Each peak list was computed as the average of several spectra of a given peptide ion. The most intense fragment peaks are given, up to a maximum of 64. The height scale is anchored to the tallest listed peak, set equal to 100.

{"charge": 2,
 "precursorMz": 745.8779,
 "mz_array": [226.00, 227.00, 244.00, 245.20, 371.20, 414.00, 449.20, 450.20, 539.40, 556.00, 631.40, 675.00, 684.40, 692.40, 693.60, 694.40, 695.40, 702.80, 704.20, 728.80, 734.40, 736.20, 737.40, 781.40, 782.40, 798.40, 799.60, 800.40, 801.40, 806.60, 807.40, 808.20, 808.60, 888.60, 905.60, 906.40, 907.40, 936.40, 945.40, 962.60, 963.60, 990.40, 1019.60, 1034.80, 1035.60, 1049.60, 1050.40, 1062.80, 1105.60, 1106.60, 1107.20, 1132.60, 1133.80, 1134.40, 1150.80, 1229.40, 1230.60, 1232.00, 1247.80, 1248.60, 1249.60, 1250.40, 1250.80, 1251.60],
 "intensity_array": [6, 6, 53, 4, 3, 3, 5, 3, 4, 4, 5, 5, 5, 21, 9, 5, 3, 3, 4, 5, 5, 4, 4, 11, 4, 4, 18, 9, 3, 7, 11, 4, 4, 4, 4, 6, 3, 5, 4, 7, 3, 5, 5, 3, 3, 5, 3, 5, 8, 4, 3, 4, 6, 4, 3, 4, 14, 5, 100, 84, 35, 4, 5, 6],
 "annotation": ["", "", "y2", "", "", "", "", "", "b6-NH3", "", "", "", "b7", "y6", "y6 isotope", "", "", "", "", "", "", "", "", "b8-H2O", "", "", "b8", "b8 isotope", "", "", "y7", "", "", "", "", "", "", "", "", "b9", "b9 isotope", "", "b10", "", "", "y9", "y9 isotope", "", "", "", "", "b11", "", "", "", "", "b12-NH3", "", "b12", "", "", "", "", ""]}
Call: AAAEVNKDYGLDPK, 99%
Mods: none
Molecular formula: C65H103N17O23
Bond coverage: 7 of 13
From protein: Fumarate hydratase, mitochondrial (fh, Q7SX99)
Protein positions: 101-114
Taxon: Danio rerio
Residues whose order the peaks leave open: A1-V5, N6-K7, P13-K14

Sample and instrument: The material is from Danio rerio. Method used for fragmentation: CID. MS2 resolution: low (0.5 m/z tolerance).